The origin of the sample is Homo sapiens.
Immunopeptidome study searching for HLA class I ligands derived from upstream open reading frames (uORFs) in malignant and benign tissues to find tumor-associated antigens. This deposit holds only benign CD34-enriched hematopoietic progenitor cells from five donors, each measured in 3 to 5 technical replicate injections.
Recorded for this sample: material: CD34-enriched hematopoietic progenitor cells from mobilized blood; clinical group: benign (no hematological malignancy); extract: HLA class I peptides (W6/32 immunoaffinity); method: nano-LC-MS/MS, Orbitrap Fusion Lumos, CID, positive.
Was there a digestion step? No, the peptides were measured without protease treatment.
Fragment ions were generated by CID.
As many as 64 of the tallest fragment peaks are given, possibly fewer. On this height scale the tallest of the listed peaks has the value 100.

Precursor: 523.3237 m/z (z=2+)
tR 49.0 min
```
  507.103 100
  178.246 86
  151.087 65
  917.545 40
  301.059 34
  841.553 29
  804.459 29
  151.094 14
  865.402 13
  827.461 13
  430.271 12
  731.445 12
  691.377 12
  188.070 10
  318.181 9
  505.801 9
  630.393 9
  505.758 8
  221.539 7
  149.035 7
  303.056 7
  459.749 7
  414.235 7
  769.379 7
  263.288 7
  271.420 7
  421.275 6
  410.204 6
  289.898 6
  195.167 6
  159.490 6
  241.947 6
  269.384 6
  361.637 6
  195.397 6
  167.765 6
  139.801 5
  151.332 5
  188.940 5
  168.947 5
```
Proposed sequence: KLLTKGLSW, probability 90% or SVKTIAKLW, probability 10%
More than one sequence is compatible with the scan.
Modifications: none
Formula: C50H84N12O12
Mass error: -0.3 ppm
Share of listed intensity explained: 18%
From protein: E3 ubiquitin-protein ligase HUWE1 (HUWE1, Q7Z6Z7)
Species: Homo sapiens
Order taken from the database: T4-S8
Peaks accounted for for the leading candidate: 421.275 [b8 2+] | 691.377 [y6] | 804.459 [y7] | 841.553 [b8] | 917.545 [y8]